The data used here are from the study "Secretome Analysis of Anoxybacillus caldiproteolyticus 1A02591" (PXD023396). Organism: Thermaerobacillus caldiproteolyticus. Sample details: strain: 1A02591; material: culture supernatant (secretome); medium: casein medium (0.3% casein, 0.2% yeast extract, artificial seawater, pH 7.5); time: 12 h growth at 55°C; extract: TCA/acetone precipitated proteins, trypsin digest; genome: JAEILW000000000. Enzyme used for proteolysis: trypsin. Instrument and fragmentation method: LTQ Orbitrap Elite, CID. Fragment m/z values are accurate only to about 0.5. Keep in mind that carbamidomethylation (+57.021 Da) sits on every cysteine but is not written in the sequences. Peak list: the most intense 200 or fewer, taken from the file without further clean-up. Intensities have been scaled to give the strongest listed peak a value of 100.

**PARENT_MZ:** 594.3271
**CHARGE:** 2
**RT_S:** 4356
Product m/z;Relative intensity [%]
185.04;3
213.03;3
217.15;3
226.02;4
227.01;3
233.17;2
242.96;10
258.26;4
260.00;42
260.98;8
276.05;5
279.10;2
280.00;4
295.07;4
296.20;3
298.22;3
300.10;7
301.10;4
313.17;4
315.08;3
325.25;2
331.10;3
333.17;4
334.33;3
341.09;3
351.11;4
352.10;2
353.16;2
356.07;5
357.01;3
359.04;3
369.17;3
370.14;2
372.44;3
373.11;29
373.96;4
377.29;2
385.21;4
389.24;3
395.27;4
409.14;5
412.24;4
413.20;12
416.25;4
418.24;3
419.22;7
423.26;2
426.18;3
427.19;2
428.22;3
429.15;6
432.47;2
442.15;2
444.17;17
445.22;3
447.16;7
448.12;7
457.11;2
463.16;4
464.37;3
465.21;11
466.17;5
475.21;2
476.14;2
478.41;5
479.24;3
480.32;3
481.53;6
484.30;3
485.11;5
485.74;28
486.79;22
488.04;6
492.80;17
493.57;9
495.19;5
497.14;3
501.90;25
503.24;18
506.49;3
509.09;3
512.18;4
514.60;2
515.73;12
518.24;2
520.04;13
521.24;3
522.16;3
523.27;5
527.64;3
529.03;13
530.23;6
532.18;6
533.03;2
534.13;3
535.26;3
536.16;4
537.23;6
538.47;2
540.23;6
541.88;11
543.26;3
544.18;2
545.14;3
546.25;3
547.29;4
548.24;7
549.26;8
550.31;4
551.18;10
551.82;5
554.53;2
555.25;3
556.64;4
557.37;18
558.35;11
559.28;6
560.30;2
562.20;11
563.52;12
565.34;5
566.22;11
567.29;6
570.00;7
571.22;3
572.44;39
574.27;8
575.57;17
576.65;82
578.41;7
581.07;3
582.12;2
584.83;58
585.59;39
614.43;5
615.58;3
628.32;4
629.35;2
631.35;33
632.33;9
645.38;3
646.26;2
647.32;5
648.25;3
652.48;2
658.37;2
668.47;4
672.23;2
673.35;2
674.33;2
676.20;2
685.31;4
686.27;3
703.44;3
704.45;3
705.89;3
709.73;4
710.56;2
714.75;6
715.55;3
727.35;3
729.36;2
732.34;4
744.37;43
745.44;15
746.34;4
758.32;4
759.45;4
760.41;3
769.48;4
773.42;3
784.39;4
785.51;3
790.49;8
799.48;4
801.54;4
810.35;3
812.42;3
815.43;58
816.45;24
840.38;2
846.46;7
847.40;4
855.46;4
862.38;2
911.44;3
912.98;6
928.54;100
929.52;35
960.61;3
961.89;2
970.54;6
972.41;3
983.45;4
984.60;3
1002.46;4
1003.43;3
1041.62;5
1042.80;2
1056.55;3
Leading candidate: MQLAIQNIEK, high, 99%
Modifications: none
Molecular formula: C51H90N14O16S
Theoretical neutral mass: 1186.6380 Da
Intensity explained: 36%
Bond coverage: 7 of 9
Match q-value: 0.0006
Organism: Thermaerobacillus caldiproteolyticus
What each peak is: 242.96 is b2-NH3 | 260.00 is b2 | 373.11 is b3 | 373.96 is b3 13C | 389.24 is y3 | 426.18 is b4-H2O | 444.17 is b4 | 445.22 is b4 13C | 465.21 is y8++ | 503.24 is y4 | 529.03 is y9++ | 557.37 is b5 | 584.83 is prec-H2O++ | 631.35 is y5 | 632.33 is y5 13C | 685.31 is b6 | 744.37 is y6 | 745.44 is y6 13C | 815.43 is y7 | 816.45 is y7 13C | 928.54 is y8 | 929.52 is y8 13C | 1056.55 is y9